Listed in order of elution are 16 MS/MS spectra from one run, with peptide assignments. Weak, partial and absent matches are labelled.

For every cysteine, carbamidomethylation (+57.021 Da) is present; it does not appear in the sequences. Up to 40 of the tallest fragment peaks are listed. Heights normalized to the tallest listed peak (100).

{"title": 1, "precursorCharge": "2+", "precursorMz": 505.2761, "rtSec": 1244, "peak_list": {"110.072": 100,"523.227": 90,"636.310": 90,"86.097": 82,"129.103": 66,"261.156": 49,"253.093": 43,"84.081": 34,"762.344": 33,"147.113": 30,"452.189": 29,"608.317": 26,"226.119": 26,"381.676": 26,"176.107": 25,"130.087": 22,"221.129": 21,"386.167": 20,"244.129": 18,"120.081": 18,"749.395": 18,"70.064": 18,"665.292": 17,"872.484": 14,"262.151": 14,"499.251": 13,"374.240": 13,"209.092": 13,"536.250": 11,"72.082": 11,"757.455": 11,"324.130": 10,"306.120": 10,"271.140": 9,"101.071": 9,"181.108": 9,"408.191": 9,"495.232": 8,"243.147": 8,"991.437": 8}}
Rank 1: HDAQALINK
ID confidence: good
Runners-up: HDAQALLNK (speculative)
Formula: C43H72N14O14
Precursor error: +2.4 ppm
Fragment matches for the first candidate: {"y1": 147.113, "y2": 261.156, "y3": 374.240, "y7": 757.455, "y8": 872.484, "b2": 253.093, "b3": 324.130, "b4": 452.189, "b5": 523.227, "b6": 636.310, "b7": 749.395, "y1-H2O": 129.103, "y1-NH3": 130.087, "y2-H2O": 243.147, "y2-NH3": 244.129, "b3-H2O": 306.120, "a5": 495.232, "a6": 608.317, "int. AQA": 271.140, "int. DAQA": 386.167, "immonium K-NH3": 84.081, "immonium L/I": 86.097, "immonium Q": 101.071, "immonium H": 110.072}
Probable co-eluting peptide: FTPEQCTK (2+, m/z 505.74): y3 408.191, y4 536.250, y5 665.292, y6 762.344

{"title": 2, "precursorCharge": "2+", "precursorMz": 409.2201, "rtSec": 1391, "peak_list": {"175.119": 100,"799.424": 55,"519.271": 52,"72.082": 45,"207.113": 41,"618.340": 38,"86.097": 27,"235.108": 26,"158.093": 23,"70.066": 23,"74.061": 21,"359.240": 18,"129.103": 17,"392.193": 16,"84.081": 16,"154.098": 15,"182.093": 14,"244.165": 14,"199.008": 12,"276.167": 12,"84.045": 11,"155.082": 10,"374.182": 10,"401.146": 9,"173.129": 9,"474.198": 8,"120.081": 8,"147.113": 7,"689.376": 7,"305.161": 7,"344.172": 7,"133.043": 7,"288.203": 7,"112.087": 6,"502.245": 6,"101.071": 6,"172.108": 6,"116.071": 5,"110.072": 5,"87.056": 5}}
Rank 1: QAVCALR
ID confidence: firm
Runners-up: n/a
Formula: C33H60N12O10S
Precursor error: -2.4 ppm
Protein: DUF2225 domain-containing protein (FUT82_13535, A0A0B7GZ90)
Fragment matches: {"y1": 175.119, "y2": 288.203, "y3": 359.240, "y4": 519.271, "y5": 618.340, "y6": 689.376, "y1-NH3": 158.093, "y4-NH3": 502.245, "b2-H2O": 182.093, "a1": 101.071, "a2": 172.108, "immonium V": 72.082, "immonium Q-NH3": 84.045, "immonium L/I": 86.097, "immonium R-NH3": 112.087, "immonium C(cam)": 133.043}

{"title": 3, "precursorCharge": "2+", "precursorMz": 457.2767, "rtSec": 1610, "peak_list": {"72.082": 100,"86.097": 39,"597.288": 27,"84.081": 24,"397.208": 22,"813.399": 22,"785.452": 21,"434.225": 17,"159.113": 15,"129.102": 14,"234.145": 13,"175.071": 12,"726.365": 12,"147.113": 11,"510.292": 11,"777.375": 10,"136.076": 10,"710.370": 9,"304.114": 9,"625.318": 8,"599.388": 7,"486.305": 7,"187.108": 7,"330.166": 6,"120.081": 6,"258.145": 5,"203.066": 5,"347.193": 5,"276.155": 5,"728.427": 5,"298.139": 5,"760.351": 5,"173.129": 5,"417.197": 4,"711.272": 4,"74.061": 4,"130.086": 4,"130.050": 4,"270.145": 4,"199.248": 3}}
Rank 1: KGEITIPR
ID confidence: firm
Runners-up: n/a
Formula: C40H72N12O12
Precursor error: -0.5 ppm
Protein: 5'-nucleotidase, C-terminal domain protein (Modular protein) (FUT82_02800, A0A0B7GW18)
Fragment matches: {"y4": 486.305, "y5": 599.388, "y6": 728.427, "y7": 785.452, "b3-NH3": 298.139, "immonium T": 74.061, "immonium K-NH3": 84.081, "immonium L/I": 86.097}
Probable co-eluting peptide: VSTDIYSK (2+, m/z 456.74): y1 147.113, b2 187.108, y2 234.145, y3 397.208, y4 510.292, y5 625.318, y6 726.365, y7 813.399

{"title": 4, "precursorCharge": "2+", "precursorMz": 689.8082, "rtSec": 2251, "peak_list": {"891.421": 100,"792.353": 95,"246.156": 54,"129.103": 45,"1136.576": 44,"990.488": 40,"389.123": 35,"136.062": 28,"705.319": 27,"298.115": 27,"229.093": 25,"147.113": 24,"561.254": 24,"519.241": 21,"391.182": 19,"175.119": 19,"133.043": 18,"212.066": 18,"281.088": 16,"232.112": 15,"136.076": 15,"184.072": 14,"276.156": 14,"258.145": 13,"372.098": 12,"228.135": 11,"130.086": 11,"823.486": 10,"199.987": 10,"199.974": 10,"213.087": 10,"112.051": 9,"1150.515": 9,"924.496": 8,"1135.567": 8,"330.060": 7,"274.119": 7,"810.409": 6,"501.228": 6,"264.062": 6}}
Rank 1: NNCVVSWQDEK
ID confidence: firm
Runners-up: n/a
Formula: C57H87N17O21S
Precursor error: +2.6 ppm
Fragment matches: {"y1": 147.113, "y2": 276.156, "y3": 391.182, "y4": 519.241, "y5": 705.319, "y6": 792.353, "y7": 891.421, "y8": 990.488, "y9": 1150.515, "b2": 229.093, "b3": 389.123, "y1-H2O": 129.103, "y1-NH3": 130.086, "y2-H2O": 258.145, "y4-H2O": 501.228, "b2-NH3": 212.066, "b3-NH3": 372.098, "int. SW": 274.119, "immonium C(cam)": 133.043}

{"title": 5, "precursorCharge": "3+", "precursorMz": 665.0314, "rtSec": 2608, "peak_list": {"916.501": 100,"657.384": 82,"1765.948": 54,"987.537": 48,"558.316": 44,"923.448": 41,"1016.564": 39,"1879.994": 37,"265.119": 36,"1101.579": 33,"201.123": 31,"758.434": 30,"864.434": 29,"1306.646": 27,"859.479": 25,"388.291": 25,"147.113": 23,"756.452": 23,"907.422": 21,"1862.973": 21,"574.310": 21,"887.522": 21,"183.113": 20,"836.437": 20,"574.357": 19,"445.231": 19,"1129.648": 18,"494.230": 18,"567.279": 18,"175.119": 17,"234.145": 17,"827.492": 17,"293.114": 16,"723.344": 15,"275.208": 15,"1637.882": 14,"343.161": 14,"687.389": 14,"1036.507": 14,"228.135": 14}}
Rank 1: INGADKQHIEEAIADLKK
ID confidence: firm
Runners-up: n/a
Formula: C86H145N25O29
Precursor error: +4.2 ppm
Protein: Chaperone protein DnaK (dnaK, A0A0B7GVT9)
Fragment matches: {"y1": 147.113, "y2": 275.208, "y3": 388.291, "y5": 574.357, "y8": 887.522, "y9": 1016.564, "y10": 1129.648, "y14": 1637.882, "y16": 1765.948, "y17": 1879.994, "b2": 228.135, "b8": 864.434, "b12": 1306.646, "y17-NH3": 1862.973, "a8": 836.437}
Probable co-eluting peptide: HHAVIVVAEGAGQDIMESK (3+, m/z 664.34): y2 234.145, b4 445.231, y4 494.230, b5 558.316, b6 657.384, b7 756.452, b8 827.492, y8 907.422

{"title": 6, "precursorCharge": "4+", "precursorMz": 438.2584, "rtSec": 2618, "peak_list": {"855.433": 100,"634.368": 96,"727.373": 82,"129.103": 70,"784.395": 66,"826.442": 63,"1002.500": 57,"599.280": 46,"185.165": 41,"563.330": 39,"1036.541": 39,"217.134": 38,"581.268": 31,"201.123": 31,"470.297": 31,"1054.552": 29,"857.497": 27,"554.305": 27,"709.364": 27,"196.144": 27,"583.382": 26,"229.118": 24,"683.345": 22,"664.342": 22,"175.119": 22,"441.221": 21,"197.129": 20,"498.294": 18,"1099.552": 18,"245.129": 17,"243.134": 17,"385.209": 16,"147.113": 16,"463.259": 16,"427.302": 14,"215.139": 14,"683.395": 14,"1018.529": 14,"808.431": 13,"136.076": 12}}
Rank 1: LKVEILEVVKEEGHK
ID confidence: firm
Runners-up: n/a
Formula: C79H136N20O24
Precursor error: +0.5 ppm
Protein: Electron transfer flavoprotein subunit alpha (etfA, A0A0B7GWC8)
Fragment matches: {"y1": 147.113, "y5": 599.280, "y6": 727.373, "y7": 826.442, "y8^2+": 463.259, "y9": 1054.552, "b4": 470.297, "b5": 583.382, "y1-H2O": 129.103, "y5-H2O": 581.268, "y6-H2O": 709.364, "y7-H2O": 808.431, "y9-H2O": 1036.541}

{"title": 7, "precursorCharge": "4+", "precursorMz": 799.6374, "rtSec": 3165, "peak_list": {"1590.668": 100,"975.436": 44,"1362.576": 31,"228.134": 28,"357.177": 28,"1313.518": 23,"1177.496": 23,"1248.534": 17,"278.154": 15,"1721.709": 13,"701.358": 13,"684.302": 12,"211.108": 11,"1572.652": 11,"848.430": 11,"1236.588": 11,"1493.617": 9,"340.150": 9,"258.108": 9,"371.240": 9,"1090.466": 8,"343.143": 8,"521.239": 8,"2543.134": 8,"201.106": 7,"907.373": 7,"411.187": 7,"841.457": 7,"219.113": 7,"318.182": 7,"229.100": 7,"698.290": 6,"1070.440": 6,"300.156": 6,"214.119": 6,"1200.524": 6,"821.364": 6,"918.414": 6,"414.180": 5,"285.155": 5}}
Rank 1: NVAIVGVGSQERHPDSFCSGAADFYDKLR
ID confidence: tentative
Runners-up: n/a
Fragment matches: {"y6": 841.457, "y22": 2543.134, "b2": 214.119, "b3": 285.155}

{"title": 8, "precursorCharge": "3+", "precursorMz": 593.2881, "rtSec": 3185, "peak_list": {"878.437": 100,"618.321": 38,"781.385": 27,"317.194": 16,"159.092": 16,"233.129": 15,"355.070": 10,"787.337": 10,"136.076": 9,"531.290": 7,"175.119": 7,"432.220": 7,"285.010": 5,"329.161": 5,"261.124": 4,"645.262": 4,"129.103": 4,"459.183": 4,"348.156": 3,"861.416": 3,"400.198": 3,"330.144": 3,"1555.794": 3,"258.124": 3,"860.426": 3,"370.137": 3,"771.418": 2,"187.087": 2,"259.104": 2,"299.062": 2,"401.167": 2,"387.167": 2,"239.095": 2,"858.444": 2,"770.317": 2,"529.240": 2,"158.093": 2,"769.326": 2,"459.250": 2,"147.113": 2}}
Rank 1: AAWAESNGLPYSVDAAR
ID confidence: firm
Runners-up: n/a
Formula: C78H116N22O26
Precursor error: -0.4 ppm
Protein: Cyclohex-1-ene-1-carbonyl-CoA dehydrogenase (bcd, A0A0B7GY05)
Fragment matches: {"y1": 175.119, "y3": 317.194, "y4": 432.220, "y5": 531.290, "y6": 618.321, "y7": 781.385, "y8": 878.437, "b3": 329.161, "b4": 400.198, "b5": 529.240, "b8": 787.337, "y1-NH3": 158.093, "y8-H2O": 860.426, "y8-NH3": 861.416, "b8-H2O": 769.326, "b8-NH3": 770.317, "int. PY-CO": 233.129, "int. AW": 258.124, "int. SNG": 259.104, "int. PY": 261.124, "int. PYS-H2O": 330.144, "int. PYS": 348.156, "int. WAE": 387.167, "immonium Y": 136.076, "immonium W": 159.092}

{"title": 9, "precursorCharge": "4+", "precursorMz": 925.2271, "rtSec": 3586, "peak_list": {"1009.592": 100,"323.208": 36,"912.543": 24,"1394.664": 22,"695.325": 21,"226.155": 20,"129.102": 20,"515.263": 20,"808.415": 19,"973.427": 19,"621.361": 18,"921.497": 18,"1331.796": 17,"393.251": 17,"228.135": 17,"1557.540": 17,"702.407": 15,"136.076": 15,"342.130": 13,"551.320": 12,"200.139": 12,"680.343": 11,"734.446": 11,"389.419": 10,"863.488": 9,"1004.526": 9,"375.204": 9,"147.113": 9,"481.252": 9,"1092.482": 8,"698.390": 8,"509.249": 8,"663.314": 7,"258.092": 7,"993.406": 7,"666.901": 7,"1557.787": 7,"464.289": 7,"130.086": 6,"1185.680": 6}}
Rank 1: GINSHWLLTGEGEPCVKEETEPPKPPILAEIEK
ID confidence: good
Runners-up: n/a
Formula: C165H261N41O53S
Precursor error: +2.3 ppm
Protein: Helix-turn-helix domain-containing protein (FUT82_01315, A0AAE6IRB6)
Fragment matches: {"y1": 147.113, "y6": 702.407, "y8": 912.543, "y9": 1009.592, "y12": 1331.796, "b5": 509.249, "b6": 695.325, "b7": 808.415, "b8": 921.497, "b13": 1394.664, "y1-H2O": 129.102, "y1-NH3": 130.086, "b9-H2O": 1004.526, "a5": 481.252, "int. IN-CO": 200.139, "int. PK": 226.155, "int. IN": 228.135, "int. PC": 258.092, "int. PPK": 323.208, "int. PPILAE": 621.361}

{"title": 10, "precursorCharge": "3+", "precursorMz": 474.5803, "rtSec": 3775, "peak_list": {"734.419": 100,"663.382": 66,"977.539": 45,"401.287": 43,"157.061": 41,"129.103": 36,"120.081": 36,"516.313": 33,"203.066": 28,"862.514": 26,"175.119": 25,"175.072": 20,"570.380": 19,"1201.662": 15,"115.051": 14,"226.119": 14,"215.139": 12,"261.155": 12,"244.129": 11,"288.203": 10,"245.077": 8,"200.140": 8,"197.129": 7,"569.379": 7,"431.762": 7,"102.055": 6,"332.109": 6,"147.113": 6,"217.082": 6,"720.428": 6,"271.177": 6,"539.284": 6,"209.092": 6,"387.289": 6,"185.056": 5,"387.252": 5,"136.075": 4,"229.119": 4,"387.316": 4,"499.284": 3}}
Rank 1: SDELDKAFDLLR
ID confidence: firm
Runners-up: n/a
Formula: C62H100N16O22
Precursor error: -0.5 ppm
Fragment matches: {"y1": 175.119, "y2": 288.203, "y3": 401.287, "y4": 516.313, "y5": 663.382, "y6": 734.419, "y7": 862.514, "y7^2+": 431.762, "y8": 977.539, "b2": 203.066, "b3": 332.109, "y2-NH3": 271.177, "y4-NH3": 499.284, "y10-H2O": 1201.662, "b2-H2O": 185.056, "a2": 175.072, "int. KA": 200.140, "int. DE-CO": 217.082, "int. LD": 229.119, "int. DK": 244.129, "int. DE": 245.077, "immonium E": 102.055, "immonium F": 120.081}

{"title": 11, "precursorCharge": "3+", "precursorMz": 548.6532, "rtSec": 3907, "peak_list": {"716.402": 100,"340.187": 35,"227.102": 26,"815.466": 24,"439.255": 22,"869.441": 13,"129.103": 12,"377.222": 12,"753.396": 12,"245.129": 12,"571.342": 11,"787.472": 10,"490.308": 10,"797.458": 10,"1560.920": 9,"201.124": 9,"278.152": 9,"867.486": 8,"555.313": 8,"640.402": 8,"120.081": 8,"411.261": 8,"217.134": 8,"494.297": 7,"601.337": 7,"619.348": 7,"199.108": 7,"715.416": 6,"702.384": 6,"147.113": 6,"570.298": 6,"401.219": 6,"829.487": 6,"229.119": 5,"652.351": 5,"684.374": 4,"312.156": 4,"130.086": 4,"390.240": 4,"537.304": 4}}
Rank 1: IKDTIPFIPEIVMK
ID confidence: firm
Runners-up: n/a
Formula: C78H130N16O20S
Precursor error: +0.6 ppm
Fragment matches: {"y1": 147.113, "y2": 278.152, "y3": 377.222, "y4": 490.308, "y5": 619.348, "y6": 716.402, "y7": 829.487, "y9^2+": 537.304, "b5": 571.342, "b7": 815.466, "y1-H2O": 129.103, "y1-NH3": 130.086, "y5-H2O": 601.337, "b3-NH3": 340.187, "b7-H2O": 797.458, "a7": 787.472, "int. PE-CO": 199.108, "int. PF-CO": 217.134, "int. PE": 227.102, "int. PF": 245.129, "int. PEIV": 439.255, "int. PEIVM": 570.298, "immonium F": 120.081}

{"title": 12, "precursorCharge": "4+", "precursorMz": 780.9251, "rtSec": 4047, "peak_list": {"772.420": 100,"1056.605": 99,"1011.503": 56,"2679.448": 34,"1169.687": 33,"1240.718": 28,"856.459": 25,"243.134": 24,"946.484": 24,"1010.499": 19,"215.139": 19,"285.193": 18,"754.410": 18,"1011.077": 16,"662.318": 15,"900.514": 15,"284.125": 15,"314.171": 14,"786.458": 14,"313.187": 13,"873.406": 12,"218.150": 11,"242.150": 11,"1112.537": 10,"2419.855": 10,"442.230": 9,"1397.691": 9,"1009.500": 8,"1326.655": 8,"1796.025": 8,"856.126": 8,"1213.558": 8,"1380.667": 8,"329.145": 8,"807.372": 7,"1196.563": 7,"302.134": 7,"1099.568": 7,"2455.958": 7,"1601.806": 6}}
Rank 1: GAAIELSDGSTVHSDITILAIGVKPENTLAK
ID confidence: good
Runners-up: n/a
Formula: C136H230N36O47
Precursor error: -0.0 ppm
Protein: Pyridine nucleotide-disulfide oxidoreductase (FUT82_17000, A0A0B7GSM5)
Fragment matches: {"y2": 218.150, "y7": 772.420, "y8": 900.514, "y10": 1056.605, "y11": 1169.687, "y12": 1240.718, "y25^3+": 856.126, "y26": 2679.448, "b4": 313.187, "b5": 442.230, "y7-H2O": 754.410, "a4": 285.193, "int. IT": 215.139, "int. AIG": 242.150, "int. IE": 243.134, "int. AIE": 314.171}

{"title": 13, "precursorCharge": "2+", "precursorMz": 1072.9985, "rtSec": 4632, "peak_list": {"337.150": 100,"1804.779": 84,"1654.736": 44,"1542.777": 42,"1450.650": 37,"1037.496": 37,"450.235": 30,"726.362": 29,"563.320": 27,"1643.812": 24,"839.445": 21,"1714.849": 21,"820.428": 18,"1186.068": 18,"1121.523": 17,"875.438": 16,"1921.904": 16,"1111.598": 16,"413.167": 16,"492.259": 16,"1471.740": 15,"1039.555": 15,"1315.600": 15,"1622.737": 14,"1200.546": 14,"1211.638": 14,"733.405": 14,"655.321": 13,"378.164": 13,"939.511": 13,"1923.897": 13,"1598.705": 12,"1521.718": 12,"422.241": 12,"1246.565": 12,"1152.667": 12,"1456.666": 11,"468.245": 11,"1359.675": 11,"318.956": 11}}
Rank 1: VDYLGFSYYMSNTVSAEAK
ID confidence: good
Runners-up: n/a
Formula: C97H141N21O32S
Precursor error: +2.4 ppm
Protein: 6-phospho-beta-glucosidase (bglA, A0A0B7GVP2)
Fragment matches: {"y10": 1037.496, "y11": 1200.546, "y13": 1450.650, "y15": 1654.736, "b3": 378.164}

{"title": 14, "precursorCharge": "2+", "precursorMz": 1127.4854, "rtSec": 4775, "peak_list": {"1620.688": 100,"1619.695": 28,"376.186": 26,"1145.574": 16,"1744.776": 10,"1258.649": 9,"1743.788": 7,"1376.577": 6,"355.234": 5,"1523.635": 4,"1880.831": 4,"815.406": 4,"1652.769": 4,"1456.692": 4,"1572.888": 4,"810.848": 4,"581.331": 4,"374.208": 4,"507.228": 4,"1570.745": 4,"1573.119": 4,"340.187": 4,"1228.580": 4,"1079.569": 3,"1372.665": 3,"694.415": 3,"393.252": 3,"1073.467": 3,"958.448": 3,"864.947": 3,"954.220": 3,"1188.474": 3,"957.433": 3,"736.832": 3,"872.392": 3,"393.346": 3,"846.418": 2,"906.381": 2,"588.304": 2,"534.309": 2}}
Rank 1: DFLMQPFSTDDFDEVYER
ID confidence: tentative
Runners-up: n/a
Fragment matches: {"y7": 957.433, "y13": 1619.695, "b3": 376.186, "b4": 507.228}

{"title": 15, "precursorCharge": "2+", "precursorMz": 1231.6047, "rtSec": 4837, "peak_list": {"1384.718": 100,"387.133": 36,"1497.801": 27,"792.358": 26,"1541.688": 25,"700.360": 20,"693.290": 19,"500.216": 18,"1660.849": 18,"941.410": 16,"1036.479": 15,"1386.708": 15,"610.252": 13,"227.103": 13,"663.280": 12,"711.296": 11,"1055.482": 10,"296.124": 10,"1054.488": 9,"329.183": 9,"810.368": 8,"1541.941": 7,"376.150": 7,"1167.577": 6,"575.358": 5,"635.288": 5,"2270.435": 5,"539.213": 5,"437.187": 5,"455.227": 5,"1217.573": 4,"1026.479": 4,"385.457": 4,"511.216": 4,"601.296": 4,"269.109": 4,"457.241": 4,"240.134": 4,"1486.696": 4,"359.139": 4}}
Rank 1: STNPECIYLPDYYATVMLIAK
ID confidence: tentative
Runners-up: n/a
Fragment matches: {"y5": 575.358, "y12": 1384.718, "y13": 1497.801, "y14": 1660.849, "b5-H2O": 511.216, "int. PDY": 376.150, "int. PEC": 387.133, "int. CIY": 437.187, "int. PECI": 500.216, "int. PDYY": 539.213, "int. PDYYA": 610.252, "int. PECIY": 663.280, "int. PDYYAT": 711.296}

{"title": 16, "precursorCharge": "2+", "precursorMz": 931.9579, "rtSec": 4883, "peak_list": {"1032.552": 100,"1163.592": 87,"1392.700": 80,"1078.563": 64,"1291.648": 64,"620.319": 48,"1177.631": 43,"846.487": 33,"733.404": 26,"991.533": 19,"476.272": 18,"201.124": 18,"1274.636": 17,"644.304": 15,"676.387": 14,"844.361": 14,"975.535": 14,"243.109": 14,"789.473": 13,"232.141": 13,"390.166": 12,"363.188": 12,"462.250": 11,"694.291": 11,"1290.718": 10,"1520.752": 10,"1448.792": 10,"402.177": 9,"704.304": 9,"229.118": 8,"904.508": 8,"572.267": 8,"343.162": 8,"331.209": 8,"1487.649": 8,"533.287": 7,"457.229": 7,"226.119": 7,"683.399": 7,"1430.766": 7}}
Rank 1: DINQTQMGELISAMVGR
ID confidence: firm
Runners-up: n/a
Formula: C76H131N23O27S2
Precursor error: -0.7 ppm
Protein: Ribose/galactose/methyl galactoside import ATP-binding protein (mglA, A0A0B7GQP1)
Fragment matches: {"y2": 232.141, "y3": 331.209, "y4": 462.250, "y5": 533.287, "y6": 620.319, "y7": 733.404, "y8": 846.487, "y9": 975.535, "y10": 1032.552, "y11": 1163.592, "y12": 1291.648, "y13": 1392.700, "y14": 1520.752, "b2": 229.118, "b3": 343.162, "b5": 572.267, "a2": 201.124, "int. NQ": 243.109}
Probable co-eluting peptide: WTNIEPYEWQGTLVSSDLSILTDK (3+, m/z 932.46): y3 363.188, b3 402.177, y4 476.272, b5 644.304, y6 676.387, y7 789.473, y9 991.533, y10 1078.563, y11 1177.631, y12 1290.718, y14 1448.792

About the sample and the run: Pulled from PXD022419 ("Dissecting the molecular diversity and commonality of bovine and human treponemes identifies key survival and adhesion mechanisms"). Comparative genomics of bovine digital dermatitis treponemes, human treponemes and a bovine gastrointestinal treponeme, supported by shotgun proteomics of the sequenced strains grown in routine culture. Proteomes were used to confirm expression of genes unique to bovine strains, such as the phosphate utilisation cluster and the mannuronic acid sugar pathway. Conditions of this sample: organism: Treponema phagedenis; material: cell pellet. Proteins were cut into peptides with trypsin. Data were collected on Q Exactive.